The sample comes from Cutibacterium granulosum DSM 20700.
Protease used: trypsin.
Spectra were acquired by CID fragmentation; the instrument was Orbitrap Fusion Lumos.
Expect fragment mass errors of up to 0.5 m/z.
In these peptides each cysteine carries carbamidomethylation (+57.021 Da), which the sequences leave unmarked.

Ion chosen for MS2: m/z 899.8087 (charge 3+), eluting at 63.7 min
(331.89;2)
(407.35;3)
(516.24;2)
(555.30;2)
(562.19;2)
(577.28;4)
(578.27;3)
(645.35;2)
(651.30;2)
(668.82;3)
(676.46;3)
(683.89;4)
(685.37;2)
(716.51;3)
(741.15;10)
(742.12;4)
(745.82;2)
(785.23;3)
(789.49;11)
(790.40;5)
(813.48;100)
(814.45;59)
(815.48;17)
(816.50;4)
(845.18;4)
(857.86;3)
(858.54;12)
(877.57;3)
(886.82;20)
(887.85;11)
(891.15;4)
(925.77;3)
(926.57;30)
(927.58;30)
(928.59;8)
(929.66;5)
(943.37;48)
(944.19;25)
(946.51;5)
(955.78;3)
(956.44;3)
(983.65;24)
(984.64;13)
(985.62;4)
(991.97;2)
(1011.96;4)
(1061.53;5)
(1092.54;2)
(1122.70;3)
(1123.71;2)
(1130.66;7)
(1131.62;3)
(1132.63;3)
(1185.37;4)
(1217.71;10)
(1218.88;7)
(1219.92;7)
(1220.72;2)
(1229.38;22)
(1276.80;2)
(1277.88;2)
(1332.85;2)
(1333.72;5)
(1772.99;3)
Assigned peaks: y5 (516.24), y6 +E (645.35), y7 +A (716.51), y8 +P (813.48), y8^2 (407.35), y10 +GL (983.65), y11 +F (1130.66), y12 +S (1217.71), y13 +D (1332.85), b5 (577.28), b6 +V (676.46), b7 +L (789.49), b10 +HPV (1122.70), b13^2 +GWD (741.15), b17^2 (943.37), y17^2 or b16^2 (886.82), y9 or b8 (926.57), b7 isotope (790.40), y8 isotope (814.45), y10 isotope (984.64), b10 isotope (1123.71), y11 isotope (1131.62), y12 isotope (1218.88)
Sequence: LKGYDVLHPVGWDSFGLPAENAAIK (99%)
PTMs: none
Formula: C126H189N31O35
Theoretical neutral mass: 2696.3962 Da
Error: +3.0 ppm
Matched intensity: 61%
Backbone bonds with an ion: 12 of 24
Precursor neutral mass: 2696.404 Da
Residues whose order the peaks leave open: L1-D5, H8-V10, G11-W12, G16-L17, N21-K25